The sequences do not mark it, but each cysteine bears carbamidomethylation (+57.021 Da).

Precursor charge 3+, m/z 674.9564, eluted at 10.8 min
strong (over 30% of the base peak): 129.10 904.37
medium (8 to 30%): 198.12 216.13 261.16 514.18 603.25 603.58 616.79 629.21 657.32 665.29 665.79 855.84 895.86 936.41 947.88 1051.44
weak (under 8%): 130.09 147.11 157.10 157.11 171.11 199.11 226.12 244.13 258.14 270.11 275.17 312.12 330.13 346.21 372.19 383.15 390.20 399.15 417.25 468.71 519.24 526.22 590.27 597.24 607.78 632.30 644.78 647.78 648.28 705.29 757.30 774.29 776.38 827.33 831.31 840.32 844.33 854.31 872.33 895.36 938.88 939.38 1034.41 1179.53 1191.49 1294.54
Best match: KSPGDEDDKDCKEEENK
Est. probability: 99%
Calculated monoisotopic mass: 2021.8484 Da; Intensity explained: 76%; Protein match: Hepatoma-derived growth factor-related protein 3 (HDGFL3, Q9Y3E1); Organism: Homo sapiens; Residues whose order the peaks leave open: D5-E6
Peak identities: y1 (147.11); y2 (261.16); y3 (390.20); y4 (519.24); y5 (648.28); y6 (776.38); y7 (936.41); y7++ (468.71); y8 (1051.44); y8++ (526.22); y9 (1179.53); y9++ (590.27); y10++ (647.78); y11++ (705.29); y13++ (827.33); y14++ (855.84); y15++ (904.37); y15+++ (603.25); y16++ (947.88); b2 (216.13); b3++ (157.10); b8 (844.33); b16++ (938.88); y1-H2O (129.10); y1-NH3 (130.09); y2-NH3 (244.13); y3-H2O (372.19); y8-NH3 (1034.41); y15-H2O++ (895.36); y15-NH3++ (895.86); b2-H2O (198.12); b2-NH3 (199.11); internal KE (258.14); internal PGD (270.11); internal PGDE (399.15); internal PGDED (514.18); internal PGDEDD (629.21); y15+++ isotope (603.58); b16++ isotope (939.38)

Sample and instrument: The biological material was derived from Homo sapiens. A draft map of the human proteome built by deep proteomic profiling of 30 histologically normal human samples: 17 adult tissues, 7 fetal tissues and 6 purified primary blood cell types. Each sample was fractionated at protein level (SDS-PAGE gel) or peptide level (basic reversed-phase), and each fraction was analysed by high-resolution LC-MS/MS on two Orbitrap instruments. Digest: trypsin. MS2 fragmentation method: HCD.